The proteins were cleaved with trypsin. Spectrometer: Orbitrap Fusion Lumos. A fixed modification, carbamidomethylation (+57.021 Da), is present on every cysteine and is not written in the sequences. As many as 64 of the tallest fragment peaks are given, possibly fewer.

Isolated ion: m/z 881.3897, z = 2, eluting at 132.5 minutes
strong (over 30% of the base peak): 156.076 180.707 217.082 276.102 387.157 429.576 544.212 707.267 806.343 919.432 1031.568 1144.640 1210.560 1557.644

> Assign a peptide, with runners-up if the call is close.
{"TDSTFSGFLVYSDWH": 0.99}

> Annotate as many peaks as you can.
156.076 [y1], 217.082 [b2], 387.157 [b4-H2O], 544.212 [y4], 707.267 [y5], 806.343 [y6], 919.432 [y7], 1210.560 [y10]